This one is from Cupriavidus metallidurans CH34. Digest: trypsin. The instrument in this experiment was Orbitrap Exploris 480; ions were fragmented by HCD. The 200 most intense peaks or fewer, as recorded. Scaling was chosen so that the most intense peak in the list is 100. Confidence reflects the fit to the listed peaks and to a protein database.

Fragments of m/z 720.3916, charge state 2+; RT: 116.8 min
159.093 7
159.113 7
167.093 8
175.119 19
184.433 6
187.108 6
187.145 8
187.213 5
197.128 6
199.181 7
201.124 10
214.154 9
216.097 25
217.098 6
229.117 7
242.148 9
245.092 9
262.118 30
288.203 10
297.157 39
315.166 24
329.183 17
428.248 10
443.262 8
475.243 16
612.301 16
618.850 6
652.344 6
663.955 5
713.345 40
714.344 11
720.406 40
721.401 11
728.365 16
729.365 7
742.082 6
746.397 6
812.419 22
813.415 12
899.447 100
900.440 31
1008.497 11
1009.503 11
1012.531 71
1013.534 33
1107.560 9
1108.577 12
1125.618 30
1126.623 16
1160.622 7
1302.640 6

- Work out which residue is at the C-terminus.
  Arginine, symbol R.

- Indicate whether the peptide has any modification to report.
  Modifications to report: none.

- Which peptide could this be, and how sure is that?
  * VSQLLSVTHNWR [99%]

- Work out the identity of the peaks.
    159.093 imm. W
  159.113 a2
  175.119 y1
  187.108 b2
  201.124 int. LS
  214.154 int. QL-CO
  216.097 int. SQ
  217.098 int. SQ isotope
  242.148 int. QL
  297.157 b3-H2O
  315.166 b3
  329.183 int. SQL
  428.248 b4
  475.243 y3
  612.301 y4
  713.345 y5
  714.344 y5 isotope
  812.419 y6
  813.415 y6 isotope
  899.447 y7
  1012.531 y8
  1013.534 y8 isotope
  1108.577 y9-NH3
  1125.618 y9
  1126.623 y9 isotope

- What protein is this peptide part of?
  NADH-quinone oxidoreductase subunit C (nuoC, Q1LPW1), residues 80 to 91.

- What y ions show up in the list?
  y1, y3, y4, y5, y6, y7, y8 and y9.

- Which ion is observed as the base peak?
  The ion y7 accounts for m/z 899.447: the last 7 residues (SVTHNWR), charge 1+.